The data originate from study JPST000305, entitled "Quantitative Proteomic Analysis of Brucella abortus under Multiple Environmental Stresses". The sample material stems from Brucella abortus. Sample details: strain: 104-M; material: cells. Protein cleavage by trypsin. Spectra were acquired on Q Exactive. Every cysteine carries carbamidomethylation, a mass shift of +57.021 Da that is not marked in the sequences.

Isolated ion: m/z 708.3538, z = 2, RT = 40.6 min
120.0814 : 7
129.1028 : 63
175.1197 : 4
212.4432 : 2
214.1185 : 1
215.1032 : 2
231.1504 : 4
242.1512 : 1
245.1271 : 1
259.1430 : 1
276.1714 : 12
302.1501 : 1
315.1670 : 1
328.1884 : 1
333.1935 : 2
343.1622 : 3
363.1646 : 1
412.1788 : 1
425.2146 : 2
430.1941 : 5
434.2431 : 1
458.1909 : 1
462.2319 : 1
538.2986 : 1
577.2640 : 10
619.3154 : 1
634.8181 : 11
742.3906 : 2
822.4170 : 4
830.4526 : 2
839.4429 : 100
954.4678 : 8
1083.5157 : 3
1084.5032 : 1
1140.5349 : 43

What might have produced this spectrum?
FKGEDPGFIYSR
Match confidence: 99%
Close rivals: nothing close

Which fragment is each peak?
839.4429 = y_7, 1140.5349 = y_10, 276.1714 = b_2, 634.8181 = y_11++, 577.2640 = b_5, 954.4678 = y_8, 120.0814 = imm(F), 430.1941 = internal KGED, 822.4170 = y_7-NH3, 175.1197 = y_1, 1083.5157 = y_9, 742.3906 = y_6, 333.1935 = b_3, 425.2146 = y_3, 259.1430 = b_2-NH3, 538.2986 = y_4, 245.1271 = y_2-NH3, 462.2319 = b_4, 315.1670 = internal KGE, 434.2431 = a_4, 302.1501 = internal PGF

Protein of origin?
O-succinylhomoserine sulfhydrylase (metZ, Q57F53), residues 50 to 61.